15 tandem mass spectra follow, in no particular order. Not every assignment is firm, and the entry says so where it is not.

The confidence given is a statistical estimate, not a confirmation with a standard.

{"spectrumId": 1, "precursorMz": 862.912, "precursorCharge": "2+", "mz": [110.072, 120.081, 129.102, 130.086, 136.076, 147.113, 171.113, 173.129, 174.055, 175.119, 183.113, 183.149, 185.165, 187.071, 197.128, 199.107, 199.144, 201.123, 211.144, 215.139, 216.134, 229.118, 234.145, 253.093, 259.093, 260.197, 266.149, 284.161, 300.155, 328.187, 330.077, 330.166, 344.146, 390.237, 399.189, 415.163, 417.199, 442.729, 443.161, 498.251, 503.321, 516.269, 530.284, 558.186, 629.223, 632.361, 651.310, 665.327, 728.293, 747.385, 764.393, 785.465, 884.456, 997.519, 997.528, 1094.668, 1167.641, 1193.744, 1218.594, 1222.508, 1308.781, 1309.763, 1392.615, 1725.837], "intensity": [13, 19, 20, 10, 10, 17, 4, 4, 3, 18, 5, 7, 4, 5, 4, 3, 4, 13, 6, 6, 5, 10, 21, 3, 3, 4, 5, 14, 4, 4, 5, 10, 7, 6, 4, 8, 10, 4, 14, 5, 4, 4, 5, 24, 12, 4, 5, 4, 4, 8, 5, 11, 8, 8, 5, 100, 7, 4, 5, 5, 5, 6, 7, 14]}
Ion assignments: 147.113 is y1, 234.145 is y2, 390.237 is y4, 503.321 is y5, 632.361 is y6, 747.385 is y7, 884.456 is y8, 442.729 is y8++, 997.528 is y9, 1167.641 is y11, 330.077 is b3, 443.161 is b4, 558.186 is b5, 629.223 is b6, 728.293 is b7, 1222.508 is b11, 1392.615 is b13, 129.102 is y1-H2O, 130.086 is y1-NH3, 216.134 is y2-H2O, 415.163 is a4, 300.155 is internal ADL, 344.146 is internal DLD, 110.072 is Imm-H
Peptide call: C[Pyro-carbamidomethyl]ADLDAVLHDELGVSK (more likely than not)
Measured neutral mass: 1723.809 Da

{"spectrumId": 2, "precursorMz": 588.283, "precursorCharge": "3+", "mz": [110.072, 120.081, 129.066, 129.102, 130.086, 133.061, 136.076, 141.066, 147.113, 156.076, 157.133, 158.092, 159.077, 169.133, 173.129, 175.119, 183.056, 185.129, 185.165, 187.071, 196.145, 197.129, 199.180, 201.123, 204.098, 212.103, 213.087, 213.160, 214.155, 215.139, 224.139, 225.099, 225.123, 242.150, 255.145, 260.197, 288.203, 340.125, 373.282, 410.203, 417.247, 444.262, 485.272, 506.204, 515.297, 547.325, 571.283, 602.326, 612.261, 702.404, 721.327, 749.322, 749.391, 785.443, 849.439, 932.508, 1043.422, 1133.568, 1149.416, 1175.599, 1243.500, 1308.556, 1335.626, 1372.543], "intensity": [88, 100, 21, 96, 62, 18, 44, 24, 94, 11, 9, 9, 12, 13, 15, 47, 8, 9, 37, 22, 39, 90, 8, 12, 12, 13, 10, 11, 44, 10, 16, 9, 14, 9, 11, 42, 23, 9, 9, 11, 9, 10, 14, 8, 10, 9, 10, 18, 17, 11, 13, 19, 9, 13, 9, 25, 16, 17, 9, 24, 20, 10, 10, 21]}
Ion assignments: 147.113 is y1, 260.197 is y2, 373.282 is y3, 702.404 is y6, 849.439 is y7, 1133.568 is y9, 1335.626 is y11, 242.150 is b2, 129.102 is y1-H2O, 130.086 is y1-NH3, 785.443 is y7-CH4SO, 932.508 is y8-CH4SO, 224.139 is b2-H2O, 225.123 is b2-NH3, 410.203 is b4-H2O, 612.261 is b6-H2O, 749.322 is b7-H2O, 1043.422 is b9-H2O, 1243.500 is b11-H2O, 1372.543 is b12-H2O, 214.155 is a2, 157.133 is internal LA-CO, 159.077 is internal AD-CO, 185.129 is internal LA, 187.071 is internal AD, 340.125 is internal SN[Deamidated]H, 110.072 is Imm-H, 120.081 is Imm-F
Peptide call: QLADSN[Deamidated]HFM[Oxidation]AEEILK (highly likely)
Measured neutral mass: 1761.827 Da | Order taken from the database: Q1-L2, A3-D4, S5-N6, H7-F8, A10-E12

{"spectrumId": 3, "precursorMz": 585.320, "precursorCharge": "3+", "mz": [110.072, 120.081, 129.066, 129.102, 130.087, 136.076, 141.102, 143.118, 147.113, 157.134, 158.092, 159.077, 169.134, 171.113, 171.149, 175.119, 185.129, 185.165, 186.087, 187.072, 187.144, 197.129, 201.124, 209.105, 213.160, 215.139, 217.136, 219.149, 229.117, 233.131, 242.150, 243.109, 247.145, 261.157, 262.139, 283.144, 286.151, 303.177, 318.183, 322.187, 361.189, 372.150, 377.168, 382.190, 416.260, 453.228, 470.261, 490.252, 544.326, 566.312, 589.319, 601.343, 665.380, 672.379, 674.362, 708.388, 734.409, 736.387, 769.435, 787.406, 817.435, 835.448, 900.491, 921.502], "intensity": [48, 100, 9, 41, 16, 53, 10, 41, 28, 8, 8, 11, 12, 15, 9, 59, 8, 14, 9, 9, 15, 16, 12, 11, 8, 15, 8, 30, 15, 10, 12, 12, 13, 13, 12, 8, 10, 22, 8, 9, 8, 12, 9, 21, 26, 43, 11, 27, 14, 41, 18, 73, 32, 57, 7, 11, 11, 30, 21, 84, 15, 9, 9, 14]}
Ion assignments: 175.119 is y1, 303.177 is y2, 416.260 is y3, 544.326 is y4, 601.343 is y5, 672.379 is y6, 787.406 is y7, 900.491 is y8, 382.190 is b3, 453.228 is b4, 566.312 is b5, 665.380 is b6, 158.092 is y1-NH3, 286.151 is y2-NH3, 734.409 is b7-H2O, 835.448 is b8-H2O, 217.136 is a2, 129.066 is internal AG, 157.134 is internal AI-CO, 159.077 is internal DA-CO, 185.129 is internal AI, 185.165 is internal IV-CO, 186.087 is internal GQ, 187.072 is internal DA, 187.144 is internal TL-CO, 197.129 is internal TL-H2O, 201.124 is internal LD-CO, 209.105 is internal HA, 213.160 is internal IV, 215.139 is internal TL, 229.117 is internal LD, 242.150 is internal QL, 322.187 is internal LHA, 372.150 is internal DAGQ, 110.072 is Imm-H
Peptide call: MLHAIVSTLDAGQLQR with an M+1 precursor (almost certain)
Measured neutral mass: 1752.938 Da (M+1 peak) | Order taken from the database: M1-H3, S7-T8

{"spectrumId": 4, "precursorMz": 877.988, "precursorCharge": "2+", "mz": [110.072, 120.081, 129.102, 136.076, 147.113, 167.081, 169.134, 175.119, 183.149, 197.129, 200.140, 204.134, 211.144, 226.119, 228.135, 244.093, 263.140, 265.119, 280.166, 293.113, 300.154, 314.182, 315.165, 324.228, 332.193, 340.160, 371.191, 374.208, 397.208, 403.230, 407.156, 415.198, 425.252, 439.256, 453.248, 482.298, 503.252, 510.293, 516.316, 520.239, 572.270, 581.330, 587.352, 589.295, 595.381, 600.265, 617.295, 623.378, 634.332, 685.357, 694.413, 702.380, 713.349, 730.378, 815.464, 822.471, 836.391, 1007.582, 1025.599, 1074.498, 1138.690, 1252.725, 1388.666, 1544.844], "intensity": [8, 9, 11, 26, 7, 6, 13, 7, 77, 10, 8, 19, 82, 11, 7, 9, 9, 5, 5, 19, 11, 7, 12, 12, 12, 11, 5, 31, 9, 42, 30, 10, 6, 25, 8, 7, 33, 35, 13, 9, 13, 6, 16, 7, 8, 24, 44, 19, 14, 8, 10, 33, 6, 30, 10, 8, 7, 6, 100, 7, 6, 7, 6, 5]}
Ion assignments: 147.113 is y1, 204.134 is y2, 332.193 is y3, 403.230 is y4, 516.316 is y5, 587.352 is y6, 702.380 is y7, 815.464 is y8, 1025.599 is y10, 1138.690 is y11, 1252.725 is y12, 1544.844 is y14, 211.144 is b2, 374.208 is b3, 503.252 is b4, 617.295 is b5, 730.378 is b6, 129.102 is y1-H2O, 314.182 is y3-H2O, 315.165 is y3-NH3, 685.357 is y7-NH3, 1007.582 is y10-H2O, 600.265 is b5-NH3, 713.349 is b6-NH3, 183.149 is a2, 589.295 is a5, 200.140 is internal NI-CO, 228.135 is internal NI, 244.093 is internal EN, 265.119 is internal YE-CO, 293.113 is internal YE, 300.154 is internal IDA, 324.228 is internal IPL, 371.191 is internal DAIA, 407.156 is internal YEN, 439.256 is internal PLID, 510.293 is internal PLIDA, 520.239 is internal LYEN, 623.378 is internal PLIDAI, 136.076 is Imm-Y
Peptide call: PLYENIPLIDAIAQGK (almost certain)
Measured neutral mass: 1753.961 Da | Order taken from the database: P1-L2, P7-L8

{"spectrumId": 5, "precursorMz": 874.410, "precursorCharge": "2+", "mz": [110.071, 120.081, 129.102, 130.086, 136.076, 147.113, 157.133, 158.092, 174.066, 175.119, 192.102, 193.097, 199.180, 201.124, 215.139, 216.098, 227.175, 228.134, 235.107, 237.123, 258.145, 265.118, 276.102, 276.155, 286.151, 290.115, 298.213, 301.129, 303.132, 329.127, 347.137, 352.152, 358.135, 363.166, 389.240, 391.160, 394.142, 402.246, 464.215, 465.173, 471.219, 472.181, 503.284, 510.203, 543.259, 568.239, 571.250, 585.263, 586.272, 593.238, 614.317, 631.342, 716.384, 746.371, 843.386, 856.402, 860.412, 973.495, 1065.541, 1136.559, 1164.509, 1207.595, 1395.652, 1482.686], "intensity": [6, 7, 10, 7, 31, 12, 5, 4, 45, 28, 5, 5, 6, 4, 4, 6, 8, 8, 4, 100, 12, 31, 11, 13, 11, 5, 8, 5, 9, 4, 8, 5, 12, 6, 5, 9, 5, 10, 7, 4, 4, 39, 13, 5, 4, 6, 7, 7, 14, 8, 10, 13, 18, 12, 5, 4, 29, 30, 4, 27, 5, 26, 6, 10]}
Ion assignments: 147.113 is y1, 276.155 is y2, 389.240 is y3, 503.284 is y4, 631.342 is y5, 746.371 is y6, 860.412 is y7, 973.495 is y8, 1136.559 is y9, 1207.595 is y10, 1395.652 is y12, 1482.686 is y13, 265.118 is b2, 352.152 is b3, 129.102 is y1-H2O, 130.086 is y1-NH3, 258.145 is y2-H2O, 614.317 is y5-NH3, 843.386 is y7-NH3, 391.160 is b4-H2O, 593.238 is b6-H2O, 237.123 is a2, 228.134 is internal LN, 235.107 is internal AY, 276.102 is internal SGM, 347.137 is internal SGMA, 358.135 is internal NDQ, 471.219 is internal LNDQ, 472.181 is internal NDQN, 136.076 is Imm-Y
Peptide call: TYSGMAYLNDQNIEK with an M+1 precursor (highly likely)
Measured neutral mass: 1746.805 Da (M+1 peak) | Order taken from the database: T1-Y2, G4-M5

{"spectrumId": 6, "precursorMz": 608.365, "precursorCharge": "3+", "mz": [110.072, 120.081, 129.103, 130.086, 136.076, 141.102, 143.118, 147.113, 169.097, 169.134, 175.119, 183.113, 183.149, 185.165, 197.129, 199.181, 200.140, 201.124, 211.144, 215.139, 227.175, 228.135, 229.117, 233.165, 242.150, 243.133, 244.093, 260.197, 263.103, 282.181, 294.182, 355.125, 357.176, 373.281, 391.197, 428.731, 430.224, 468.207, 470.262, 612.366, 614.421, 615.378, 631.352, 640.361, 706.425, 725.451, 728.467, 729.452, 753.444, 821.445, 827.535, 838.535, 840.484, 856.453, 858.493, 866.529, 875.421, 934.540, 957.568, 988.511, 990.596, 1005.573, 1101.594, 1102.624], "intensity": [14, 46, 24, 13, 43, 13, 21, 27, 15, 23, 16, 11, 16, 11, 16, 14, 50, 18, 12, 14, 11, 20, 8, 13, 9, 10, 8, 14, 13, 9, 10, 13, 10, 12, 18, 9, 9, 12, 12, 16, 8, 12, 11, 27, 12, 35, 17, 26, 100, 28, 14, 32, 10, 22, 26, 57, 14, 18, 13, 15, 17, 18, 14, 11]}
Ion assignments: 147.113 is y1, 260.197 is y2, 373.281 is y3, 614.421 is y6, 729.452 is y7, 858.493 is y8, 957.568 is y9, 430.224 is b3, 640.361 is b5, 753.444 is b6, 866.529 is b7, 129.103 is y1-H2O, 130.086 is y1-NH3, 840.484 is y8-H2O, 612.366 is a5, 725.451 is a6, 838.535 is a7, 242.150 is internal GAL, 244.093 is internal N[Deamidated]GA, 357.176 is internal N[Deamidated]GAL
Peptide call: IC[Carbamidomethyl]RPLLIVEN[Deamidated]GALLLK (almost certain)
Measured neutral mass: 1822.073 Da | Order taken from the database: I1-R3, P4-L5, G11-L13

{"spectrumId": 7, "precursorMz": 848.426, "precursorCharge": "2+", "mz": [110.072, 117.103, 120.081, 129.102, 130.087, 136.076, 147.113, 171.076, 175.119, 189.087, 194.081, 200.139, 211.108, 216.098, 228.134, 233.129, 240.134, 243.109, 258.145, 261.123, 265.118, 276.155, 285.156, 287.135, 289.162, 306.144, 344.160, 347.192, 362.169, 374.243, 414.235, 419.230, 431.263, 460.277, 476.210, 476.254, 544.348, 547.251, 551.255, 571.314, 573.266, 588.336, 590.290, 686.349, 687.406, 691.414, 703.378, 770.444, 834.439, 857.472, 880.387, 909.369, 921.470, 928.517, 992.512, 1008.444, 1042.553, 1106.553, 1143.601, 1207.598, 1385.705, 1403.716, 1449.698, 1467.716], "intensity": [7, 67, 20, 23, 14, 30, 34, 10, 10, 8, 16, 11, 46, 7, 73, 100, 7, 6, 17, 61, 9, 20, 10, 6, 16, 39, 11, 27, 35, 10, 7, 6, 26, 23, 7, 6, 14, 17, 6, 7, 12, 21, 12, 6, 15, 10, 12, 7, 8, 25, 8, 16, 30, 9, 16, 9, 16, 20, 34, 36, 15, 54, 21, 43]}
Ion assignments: 147.113 is y1, 276.155 is y2, 347.192 is y3, 460.277 is y4, 588.336 is y5, 687.406 is y6, 834.439 is y7, 921.470 is y8, 992.512 is y9, 1106.553 is y10, 1207.598 is y11, 1467.716 is y13, 228.134 is b2, 1008.444 is b9, 129.102 is y1-H2O, 130.087 is y1-NH3, 258.145 is y2-H2O, 571.314 is y5-NH3, 770.444 is y7-CH4SO, 857.472 is y8-CH4SO, 1042.553 is y10-CH4SO, 1143.601 is y11-CH4SO, 1403.716 is y13-CH4SO, 1449.698 is y13-H2O, 211.108 is b2-NH3, 200.139 is a2, 287.135 is internal TNA, 344.160 is internal PYT-H2O, 362.169 is internal PYT, 476.210 is internal PYTN, 547.251 is internal PYTNA, 136.076 is Imm-Y
Peptide call: VQPYTNASM[Oxidation]VQLAEK with an M+1 precursor (almost certain)
Measured neutral mass: 1694.837 Da (M+1 peak) | Order taken from the database: V1-Q2, P3-Y4

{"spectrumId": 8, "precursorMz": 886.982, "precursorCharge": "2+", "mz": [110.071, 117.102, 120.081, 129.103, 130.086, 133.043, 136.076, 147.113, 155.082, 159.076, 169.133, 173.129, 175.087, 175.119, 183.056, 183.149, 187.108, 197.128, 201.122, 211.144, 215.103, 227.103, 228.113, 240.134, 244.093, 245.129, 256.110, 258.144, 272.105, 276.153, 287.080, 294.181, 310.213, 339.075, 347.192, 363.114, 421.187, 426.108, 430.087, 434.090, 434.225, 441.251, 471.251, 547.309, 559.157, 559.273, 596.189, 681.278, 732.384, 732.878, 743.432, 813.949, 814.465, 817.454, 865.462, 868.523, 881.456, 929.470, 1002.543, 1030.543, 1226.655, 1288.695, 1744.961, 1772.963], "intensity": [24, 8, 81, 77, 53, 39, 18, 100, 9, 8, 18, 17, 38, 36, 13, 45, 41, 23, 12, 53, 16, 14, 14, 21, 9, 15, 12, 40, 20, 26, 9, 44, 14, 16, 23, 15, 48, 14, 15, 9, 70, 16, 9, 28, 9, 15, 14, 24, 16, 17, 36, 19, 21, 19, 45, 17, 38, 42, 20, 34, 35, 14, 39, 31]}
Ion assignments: 147.113 is y1, 276.153 is y2, 347.192 is y3, 434.225 is y4, 547.309 is y5, 743.432 is y7, 814.465 is y8, 1030.543 is b9, 1226.655 is b11, 129.103 is y1-H2O, 130.086 is y1-NH3, 258.144 is y2-H2O, 471.251 is b8-H2O++, 1002.543 is a9, 1772.963 is precursor, 310.213 is internal PVI, 110.071 is Imm-H, 120.081 is Imm-F, 136.076 is Imm-Y
Peptide call: IHFP[Oxidation]LATYAPVISAEK (less likely); else IH[Oxidation]FPLATYAPVISAEK (less likely)
Measured neutral mass: 1771.949 Da

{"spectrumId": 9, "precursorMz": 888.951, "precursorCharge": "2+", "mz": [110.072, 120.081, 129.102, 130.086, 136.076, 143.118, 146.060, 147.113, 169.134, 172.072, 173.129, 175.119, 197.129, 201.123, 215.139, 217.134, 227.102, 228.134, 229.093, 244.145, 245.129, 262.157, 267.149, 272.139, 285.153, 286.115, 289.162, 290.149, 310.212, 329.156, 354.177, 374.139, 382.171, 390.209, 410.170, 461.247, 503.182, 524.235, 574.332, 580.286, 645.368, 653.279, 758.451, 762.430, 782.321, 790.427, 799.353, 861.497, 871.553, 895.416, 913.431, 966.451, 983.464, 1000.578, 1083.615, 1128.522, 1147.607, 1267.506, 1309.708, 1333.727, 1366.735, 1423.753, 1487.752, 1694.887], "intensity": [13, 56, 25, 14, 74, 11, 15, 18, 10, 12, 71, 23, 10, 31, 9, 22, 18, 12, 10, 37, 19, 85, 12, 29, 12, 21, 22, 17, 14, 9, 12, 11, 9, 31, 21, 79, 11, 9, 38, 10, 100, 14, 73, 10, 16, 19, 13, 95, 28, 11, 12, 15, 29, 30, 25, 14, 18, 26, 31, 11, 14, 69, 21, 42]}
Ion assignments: 175.119 is y1, 289.162 is y3, 390.209 is y4, 461.247 is y5, 574.332 is y6, 645.368 is y7, 758.451 is y8, 1000.578 is y10, 1147.607 is y11, 1487.752 is y15, 290.149 is b2, 1083.615 is y11-CH4SO, 1309.708 is y13-CH4SO, 1366.735 is y14-CH4SO, 1423.753 is y15-CH4SO, 272.139 is b2-H2O, 262.157 is a2, 374.139 is internal PEM[Oxidation], 503.182 is internal PEM[Oxidation]E
Peptide call: W[Trp->Kynurenin]VGGPEM[Oxidation]ELIAIATGGR (highly likely)
Measured neutral mass: 1775.887 Da | Order taken from the database: W1-V2, G3-E6, E8-L9

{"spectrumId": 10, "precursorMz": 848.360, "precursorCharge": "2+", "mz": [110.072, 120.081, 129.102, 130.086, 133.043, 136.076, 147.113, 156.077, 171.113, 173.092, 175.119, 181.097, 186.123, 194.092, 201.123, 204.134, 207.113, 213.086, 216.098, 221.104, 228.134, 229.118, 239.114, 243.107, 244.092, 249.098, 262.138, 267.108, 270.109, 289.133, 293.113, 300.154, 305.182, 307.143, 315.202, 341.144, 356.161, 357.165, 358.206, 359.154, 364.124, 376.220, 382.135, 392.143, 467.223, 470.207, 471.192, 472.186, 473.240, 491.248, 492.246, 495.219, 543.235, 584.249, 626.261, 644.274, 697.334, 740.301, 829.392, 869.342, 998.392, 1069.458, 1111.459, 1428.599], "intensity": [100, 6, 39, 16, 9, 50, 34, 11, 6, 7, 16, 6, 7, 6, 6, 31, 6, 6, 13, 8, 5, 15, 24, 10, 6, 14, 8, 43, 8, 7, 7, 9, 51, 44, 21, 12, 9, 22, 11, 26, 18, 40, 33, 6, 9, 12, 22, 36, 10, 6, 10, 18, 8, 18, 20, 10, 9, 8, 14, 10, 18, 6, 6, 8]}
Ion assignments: 147.113 is y1, 307.143 is y2, 470.207 is y3, 584.249 is y4, 697.334 is y5, 1069.458 is y8, 1428.599 is y11, 267.108 is b2, 382.135 is b3, 495.219 is b4, 626.261 is b5, 740.301 is b6, 869.342 is b7, 998.392 is b8, 129.102 is y1-H2O, 130.086 is y1-NH3, 289.133 is y2-H2O, 249.098 is b2-H2O, 364.124 is b3-H2O, 239.114 is a2, 467.223 is a4, 201.123 is internal DI-CO, 216.098 is internal NE-CO, 228.134 is internal LN, 229.118 is internal DI, 244.092 is internal NE, 110.072 is Imm-H, 133.043 is Imm-C(cam), 136.076 is Imm-Y
Peptide call: HEDIMNEELNYC[Carbamidomethyl]K with an M+1 precursor (almost certain)
Measured neutral mass: 1694.705 Da (M+1 peak) | Order taken from the database: H1-E2

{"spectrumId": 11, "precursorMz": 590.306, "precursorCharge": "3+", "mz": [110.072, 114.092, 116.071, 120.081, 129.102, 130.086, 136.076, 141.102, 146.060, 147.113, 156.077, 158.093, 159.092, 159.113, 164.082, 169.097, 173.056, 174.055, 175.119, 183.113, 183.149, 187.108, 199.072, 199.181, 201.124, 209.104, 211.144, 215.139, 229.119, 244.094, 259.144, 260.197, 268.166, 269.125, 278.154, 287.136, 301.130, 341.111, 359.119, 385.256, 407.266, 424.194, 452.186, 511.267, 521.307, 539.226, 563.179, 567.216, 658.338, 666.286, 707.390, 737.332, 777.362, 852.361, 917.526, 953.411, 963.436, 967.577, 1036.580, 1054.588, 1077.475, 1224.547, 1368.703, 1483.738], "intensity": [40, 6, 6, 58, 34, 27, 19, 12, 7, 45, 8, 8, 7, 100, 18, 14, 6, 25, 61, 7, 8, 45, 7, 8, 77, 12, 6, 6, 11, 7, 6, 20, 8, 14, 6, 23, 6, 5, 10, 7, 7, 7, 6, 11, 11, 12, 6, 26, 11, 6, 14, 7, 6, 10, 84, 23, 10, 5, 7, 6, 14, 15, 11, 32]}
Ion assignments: 147.113 is y1, 260.197 is y2, 407.266 is y3, 521.307 is y4, 707.390 is y5, 917.526 is y7, 1054.588 is y8, 1368.703 is y12, 1483.738 is y13, 187.108 is b2, 129.102 is y1-H2O, 130.086 is y1-NH3, 169.097 is b2-H2O, 268.166 is b3-H2O, 159.113 is a2, 173.056 is internal N[Deamidated]G, 183.149 is internal PL-CO, 209.104 is internal AH, 211.144 is internal PL, 244.094 is internal N[Deamidated]GA, 301.130 is internal WN, 359.119 is internal N[Deamidated]GAD, 511.267 is internal PLWN, 658.338 is internal PLWNF, 110.072 is Imm-H, 120.081 is Imm-F, 159.092 is Imm-W
Peptide call: VSVN[Deamidated]GADAHPLWNFLK (highly likely)
Measured neutral mass: 1767.896 Da | Order taken from the database: V1-S2, G5-A8, P10-L11

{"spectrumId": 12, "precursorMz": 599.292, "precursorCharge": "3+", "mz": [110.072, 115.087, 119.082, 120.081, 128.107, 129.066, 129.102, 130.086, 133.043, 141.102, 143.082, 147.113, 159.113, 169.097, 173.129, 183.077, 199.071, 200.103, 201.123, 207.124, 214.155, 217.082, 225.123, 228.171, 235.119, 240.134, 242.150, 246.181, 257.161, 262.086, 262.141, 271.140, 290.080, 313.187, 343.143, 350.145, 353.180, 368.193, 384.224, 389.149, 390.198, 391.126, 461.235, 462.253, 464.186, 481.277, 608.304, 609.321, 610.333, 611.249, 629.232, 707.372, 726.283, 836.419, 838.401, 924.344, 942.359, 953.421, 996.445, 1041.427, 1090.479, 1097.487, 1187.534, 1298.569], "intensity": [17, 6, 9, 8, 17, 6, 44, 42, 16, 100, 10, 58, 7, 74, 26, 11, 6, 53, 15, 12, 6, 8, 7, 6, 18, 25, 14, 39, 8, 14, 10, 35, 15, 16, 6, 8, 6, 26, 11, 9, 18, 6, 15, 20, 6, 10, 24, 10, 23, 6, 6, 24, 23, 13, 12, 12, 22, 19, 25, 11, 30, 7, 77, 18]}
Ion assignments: 147.113 is y1, 246.181 is y2, 462.253 is y4, 838.401 is y7, 953.421 is y8, 1090.479 is y9, 1187.534 is y10, 169.097 is b2, 240.134 is b3, 368.193 is b4, 481.277 is b5, 129.102 is y1-H2O, 130.086 is y1-NH3, 228.171 is y2-H2O, 1298.569 is y11-NH3, 141.102 is a2, 115.087 is internal AA-CO, 143.082 is internal AA, 199.071 is internal SE-H2O, 200.103 is internal AQ, 207.124 is internal PH-CO, 214.155 is internal QL-CO, 217.082 is internal SE, 235.119 is internal PH, 242.150 is internal QL, 271.140 is internal AAQ, 313.187 is internal AQL, 350.145 is internal PHD, 384.224 is internal AAQL, 464.186 is internal PHDN, 726.283 is internal PHDNFD, 110.072 is Imm-H, 120.081 is Imm-F
Peptide call: PAAQLQPHDNFDSEVK (almost certain)
Measured neutral mass: 1794.854 Da | Order taken from the database: P1-A2, N10-D12, S13-E14

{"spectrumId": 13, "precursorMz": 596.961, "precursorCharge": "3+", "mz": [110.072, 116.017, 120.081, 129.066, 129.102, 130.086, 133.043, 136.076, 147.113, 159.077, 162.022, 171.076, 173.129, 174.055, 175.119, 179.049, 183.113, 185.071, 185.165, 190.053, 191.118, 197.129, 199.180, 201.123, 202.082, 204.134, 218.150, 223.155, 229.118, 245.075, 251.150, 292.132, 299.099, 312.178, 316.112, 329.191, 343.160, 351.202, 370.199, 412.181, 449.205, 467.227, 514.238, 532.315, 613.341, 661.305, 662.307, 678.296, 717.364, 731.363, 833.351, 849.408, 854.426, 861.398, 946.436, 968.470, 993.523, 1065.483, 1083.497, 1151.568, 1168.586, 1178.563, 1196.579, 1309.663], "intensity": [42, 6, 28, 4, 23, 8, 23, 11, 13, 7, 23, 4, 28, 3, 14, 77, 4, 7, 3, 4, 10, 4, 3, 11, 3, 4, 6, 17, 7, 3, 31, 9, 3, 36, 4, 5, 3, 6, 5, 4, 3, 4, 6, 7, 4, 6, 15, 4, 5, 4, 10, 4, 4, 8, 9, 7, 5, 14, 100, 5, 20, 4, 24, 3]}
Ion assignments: 179.049 is y1, 292.132 is y2, 251.150 is b2, 717.364 is b6, 854.426 is b7, 968.470 is b8, 1083.497 is b9, 1196.579 is b10, 1309.663 is b11, 370.199 is b3-H2O, 1065.483 is b9-H2O, 1178.563 is b10-H2O, 223.155 is a2, 1168.586 is a10, 173.129 is internal SL-CO, 183.113 is internal SL-H2O, 201.123 is internal SL, 229.118 is internal LD, 343.160 is internal NDI, 467.227 is internal HTLD, 110.072 is Imm-H, 133.043 is Imm-C(cam)
Peptide call: HLHTLDHNDIITSLC[Carbamidomethyl] (almost certain)
Measured neutral mass: 1787.861 Da | Order taken from the database: H1-L2, H3-D6, T12-S13

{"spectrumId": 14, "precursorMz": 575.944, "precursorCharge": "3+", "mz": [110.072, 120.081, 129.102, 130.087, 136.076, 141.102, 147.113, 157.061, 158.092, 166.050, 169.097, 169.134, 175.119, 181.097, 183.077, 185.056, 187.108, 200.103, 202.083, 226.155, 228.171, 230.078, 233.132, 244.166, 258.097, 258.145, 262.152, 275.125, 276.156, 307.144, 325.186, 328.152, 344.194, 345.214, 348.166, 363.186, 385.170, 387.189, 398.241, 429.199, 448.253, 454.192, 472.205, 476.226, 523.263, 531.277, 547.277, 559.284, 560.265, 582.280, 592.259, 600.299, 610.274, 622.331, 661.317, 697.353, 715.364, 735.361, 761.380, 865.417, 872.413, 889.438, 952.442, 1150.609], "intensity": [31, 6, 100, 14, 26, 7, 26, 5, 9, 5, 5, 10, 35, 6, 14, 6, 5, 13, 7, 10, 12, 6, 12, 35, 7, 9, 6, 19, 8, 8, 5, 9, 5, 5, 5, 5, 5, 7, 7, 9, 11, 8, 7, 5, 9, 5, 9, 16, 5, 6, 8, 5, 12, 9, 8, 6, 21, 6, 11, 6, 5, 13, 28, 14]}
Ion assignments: 147.113 is y1, 276.156 is y2, 547.277 is y5, 661.317 is y6, 889.438 is y8, 275.125 is b2, 610.274 is b5, 129.102 is y1-H2O, 130.087 is y1-NH3, 258.145 is y2-H2O, 387.189 is y3-H2O, 328.152 is b3-H2O, 429.199 is b4-H2O, 592.259 is b5-H2O, 582.280 is a5, 110.072 is Imm-H, 136.076 is Imm-Y
Peptide call: HHATYINN[Deamidated]LNAAEEK (more likely than not); else HHATYIN[Deamidated]NLNAAEEK (less likely)
Measured neutral mass: 1724.810 Da

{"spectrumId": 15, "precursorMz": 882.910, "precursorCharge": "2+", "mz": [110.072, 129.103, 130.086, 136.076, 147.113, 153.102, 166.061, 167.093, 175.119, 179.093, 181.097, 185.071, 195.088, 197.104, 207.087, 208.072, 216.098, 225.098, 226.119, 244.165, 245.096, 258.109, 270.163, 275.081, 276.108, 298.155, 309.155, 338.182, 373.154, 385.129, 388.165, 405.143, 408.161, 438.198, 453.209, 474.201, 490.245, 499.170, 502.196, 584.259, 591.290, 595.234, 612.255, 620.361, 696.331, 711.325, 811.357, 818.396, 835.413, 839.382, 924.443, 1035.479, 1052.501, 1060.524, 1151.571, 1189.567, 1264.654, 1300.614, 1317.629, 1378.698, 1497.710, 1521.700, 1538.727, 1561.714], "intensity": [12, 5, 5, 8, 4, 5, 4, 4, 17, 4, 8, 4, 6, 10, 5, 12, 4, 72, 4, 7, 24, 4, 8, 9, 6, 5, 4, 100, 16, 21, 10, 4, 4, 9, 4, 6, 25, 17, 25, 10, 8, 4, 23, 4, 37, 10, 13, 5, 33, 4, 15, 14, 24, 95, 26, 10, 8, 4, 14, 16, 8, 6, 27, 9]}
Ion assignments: 175.119 is y1, 338.182 is y2, 453.209 is y3, 696.331 is y6, 811.357 is y7, 924.443 is y8, 1052.501 is y9, 1151.571 is y10, 1264.654 is y11, 1378.698 is y12, 1538.727 is y13, 225.098 is b2, 385.129 is b3, 499.170 is b4, 612.255 is b5, 711.325 is b6, 839.382 is b7, 591.290 is y5-H2O, 1035.479 is y9-NH3, 1521.700 is y13-NH3, 207.087 is b2-H2O, 595.234 is b5-NH3, 197.104 is a2, 584.259 is a5, 275.081 is internal C[Carbamidomethyl]N, 388.165 is internal C[Carbamidomethyl]NL, 110.072 is Imm-H, 136.076 is Imm-Y
Peptide call: SHC[Carbamidomethyl]NLVQLDSGVDYR with an M+2 precursor (highly likely)
Measured neutral mass: 1763.805 Da (M+2 peak) | Order taken from the database: S1-H2, S10-V12

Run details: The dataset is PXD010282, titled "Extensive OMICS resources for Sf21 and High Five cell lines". Species in the dataset: Spodoptera frugiperda and Trichoplusia ni. Proteins were cut into peptides with trypsin. Charge deconvolution was applied to those fragments whose charge was readable.